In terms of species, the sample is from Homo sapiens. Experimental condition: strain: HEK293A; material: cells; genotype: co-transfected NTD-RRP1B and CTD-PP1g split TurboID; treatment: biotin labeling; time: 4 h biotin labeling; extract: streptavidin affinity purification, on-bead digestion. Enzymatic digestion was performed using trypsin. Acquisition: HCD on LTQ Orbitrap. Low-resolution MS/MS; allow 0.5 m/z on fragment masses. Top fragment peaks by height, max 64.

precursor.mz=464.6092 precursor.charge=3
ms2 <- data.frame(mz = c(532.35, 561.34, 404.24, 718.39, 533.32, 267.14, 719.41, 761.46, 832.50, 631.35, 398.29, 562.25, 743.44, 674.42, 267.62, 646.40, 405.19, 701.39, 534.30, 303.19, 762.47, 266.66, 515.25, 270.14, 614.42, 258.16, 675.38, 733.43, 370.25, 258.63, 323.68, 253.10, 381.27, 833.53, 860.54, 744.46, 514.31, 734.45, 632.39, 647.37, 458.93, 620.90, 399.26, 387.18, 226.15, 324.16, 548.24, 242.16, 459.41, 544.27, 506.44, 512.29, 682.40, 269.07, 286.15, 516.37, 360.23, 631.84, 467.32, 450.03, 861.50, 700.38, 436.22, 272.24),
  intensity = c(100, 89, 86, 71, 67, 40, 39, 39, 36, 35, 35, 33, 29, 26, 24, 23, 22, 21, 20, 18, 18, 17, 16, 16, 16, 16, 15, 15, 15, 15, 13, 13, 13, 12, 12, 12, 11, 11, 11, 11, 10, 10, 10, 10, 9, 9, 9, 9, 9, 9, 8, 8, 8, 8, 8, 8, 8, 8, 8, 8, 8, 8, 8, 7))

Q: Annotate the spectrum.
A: 270.14 is b2, 286.15 is y2-NH3, 303.19 is y2, 370.25 is a3, 381.27 is b6²⁺ or b3-NH3, 387.18 is y3-NH3, 398.29 is b3, 399.26 is b3 isotope, 404.24 is y3, 405.19 is y3 isotope, 458.93 is parent-H2O³⁺, 514.31 is y4-H2O, 532.35 is y4, 544.27 is b4-NH3, 561.34 is b4, 562.25 is b4 isotope, 631.35 is y5, 674.42 is b5, 700.38 is y6-H2O, 718.39 is y6, 719.41 is y6 isotope, 743.44 is b6-H2O, 744.46 is b6-H2O isotope, 761.46 is b6, 762.47 is b6 isotope, 860.54 is b7, 861.50 is b7 isotope

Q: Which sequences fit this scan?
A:
- LRQYISVKTQR 99%

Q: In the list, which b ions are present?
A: b2, b3, b4, b5, b6 and b7.

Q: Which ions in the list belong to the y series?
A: y2, y3, y4, y5 and y6.

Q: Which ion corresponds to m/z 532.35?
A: For m/z 532.35, the assignment is y4: the last 4 residues (KTQR), charge 1+.